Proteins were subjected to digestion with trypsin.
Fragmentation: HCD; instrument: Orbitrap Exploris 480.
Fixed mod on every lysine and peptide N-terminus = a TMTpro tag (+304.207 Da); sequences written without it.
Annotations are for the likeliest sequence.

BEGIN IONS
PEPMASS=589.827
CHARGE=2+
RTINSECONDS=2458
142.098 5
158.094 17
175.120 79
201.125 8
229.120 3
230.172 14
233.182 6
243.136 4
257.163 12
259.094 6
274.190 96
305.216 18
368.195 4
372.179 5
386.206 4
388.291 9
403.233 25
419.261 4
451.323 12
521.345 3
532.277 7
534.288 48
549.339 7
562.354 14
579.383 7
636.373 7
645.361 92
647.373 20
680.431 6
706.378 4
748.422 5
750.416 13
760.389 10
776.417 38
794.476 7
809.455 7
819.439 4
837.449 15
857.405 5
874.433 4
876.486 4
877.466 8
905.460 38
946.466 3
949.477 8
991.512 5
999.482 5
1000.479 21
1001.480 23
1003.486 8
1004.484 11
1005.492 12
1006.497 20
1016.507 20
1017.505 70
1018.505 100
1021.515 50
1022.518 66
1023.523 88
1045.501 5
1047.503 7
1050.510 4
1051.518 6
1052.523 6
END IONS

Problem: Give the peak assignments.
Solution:
ion	m/z
y1+	175.120
y2+	274.190
y3+	403.233
y4+	532.277
y5+	645.361
y6+	760.389
b1+	419.261
b2+	534.288
b3+	647.373
b4+	776.417
b5+	905.460
y1-NH3+	158.094
y2-NH3+	257.163
y3-NH3+	386.206
a4+	748.422
a5+	877.466
int LEE	372.179
tag ion	305.216

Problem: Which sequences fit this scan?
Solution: NDLEEVR
Confidence: secure

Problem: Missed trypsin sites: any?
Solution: Missed sites: 0.

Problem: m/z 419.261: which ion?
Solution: The ion b1+ accounts for m/z 419.261: the first residue (N), charge 1+.